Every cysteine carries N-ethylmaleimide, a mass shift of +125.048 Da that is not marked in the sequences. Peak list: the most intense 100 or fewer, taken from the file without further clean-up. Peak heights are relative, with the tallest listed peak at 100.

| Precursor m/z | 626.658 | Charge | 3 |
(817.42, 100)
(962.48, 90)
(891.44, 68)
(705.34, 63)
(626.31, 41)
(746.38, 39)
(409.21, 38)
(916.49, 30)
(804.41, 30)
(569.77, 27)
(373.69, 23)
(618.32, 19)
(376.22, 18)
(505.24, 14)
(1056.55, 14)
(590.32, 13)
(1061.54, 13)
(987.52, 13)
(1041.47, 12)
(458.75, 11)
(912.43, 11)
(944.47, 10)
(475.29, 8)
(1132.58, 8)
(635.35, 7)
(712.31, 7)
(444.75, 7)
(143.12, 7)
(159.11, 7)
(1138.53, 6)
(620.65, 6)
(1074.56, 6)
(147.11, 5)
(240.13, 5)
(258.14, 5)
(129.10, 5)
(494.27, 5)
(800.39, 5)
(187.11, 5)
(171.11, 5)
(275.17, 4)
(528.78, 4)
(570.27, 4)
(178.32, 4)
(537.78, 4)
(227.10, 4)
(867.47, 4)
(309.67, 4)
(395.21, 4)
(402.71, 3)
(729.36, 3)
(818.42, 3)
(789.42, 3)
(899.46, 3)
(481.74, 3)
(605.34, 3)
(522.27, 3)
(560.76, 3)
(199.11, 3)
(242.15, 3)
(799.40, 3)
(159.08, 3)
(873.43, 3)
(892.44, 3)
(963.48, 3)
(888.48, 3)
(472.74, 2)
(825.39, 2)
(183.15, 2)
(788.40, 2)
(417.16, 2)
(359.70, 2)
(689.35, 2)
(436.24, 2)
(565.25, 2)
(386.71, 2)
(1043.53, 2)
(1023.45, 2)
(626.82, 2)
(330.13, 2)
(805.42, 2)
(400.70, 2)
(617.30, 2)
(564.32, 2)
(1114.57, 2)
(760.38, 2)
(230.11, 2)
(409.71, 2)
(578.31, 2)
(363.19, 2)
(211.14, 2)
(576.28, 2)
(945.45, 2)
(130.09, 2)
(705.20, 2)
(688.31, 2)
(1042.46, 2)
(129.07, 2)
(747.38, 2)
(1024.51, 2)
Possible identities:
1) KGDGFLQAVASVDDVTQK	0.99
PTMs: none; Monoisotopic mass: 1876.9531 Da; Cleavages seen: 13 of 17
Fragment assignments: y1-H2O+ (129.10), y1-NH3+ (130.09), internal AV-CO (143.12), y1+ (147.11), internal AS (159.08), internal SV-CO (159.11), internal AV (171.11), internal SV (187.11), internal TQ (230.11), internal LQ (242.15), y2-NH3+ (258.14), y2+ (275.17), b6++ (309.67), internal VDD (330.13), b7++ (373.69), y3+ (376.22), b8-NH3++ (400.70), y7++ (402.71), b8++ (409.21), b8++ isotope (409.71), internal SVDD (417.16), b9++ (458.75), y9-H2O++ (472.74), y4+ (475.29), y9++ (481.74), b10++ (494.27), b5+ (505.24), y10-H2O++ (522.27), b11-H2O++ (528.78), b11++ (537.78), b12-H2O++ (578.31), y5+ (590.32), b6+ (618.32), p-H2O+++ (620.65), y6-NH3+ (688.31), y6+ (705.34), b7-NH3+ (729.36), b7+ (746.38), b7+ isotope (747.38), a8+ (789.42), b8-H2O+ (799.40), b8-NH3+ (800.39), y7+ (804.41), b8+ (817.42), b8+ isotope (818.42), y8-H2O+ (873.43), y8+ (891.44), y8+ isotope (892.44), b9-NH3+ (899.46), b9+ (916.49), y9-H2O+ (944.47), y9-NH3+ (945.45), y9+ (962.48), y9+ isotope (963.48), b10+ (987.52), y10-H2O+ (1043.53), b11-H2O+ (1056.55), y10+ (1061.54), b11+ (1074.56), y11-H2O+ (1114.57), y11+ (1132.58)

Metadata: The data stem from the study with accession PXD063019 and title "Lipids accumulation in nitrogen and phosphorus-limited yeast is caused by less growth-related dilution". Organisms in this study: Yarrowia lipolytica and Rhodotorula toruloides. The sample: strain: IFO0880; material: cells; method: label-free data-dependent acquisition, Orbitrap Fusion Lumos. Cleaved with trypsin. The fragments were produced by HCD.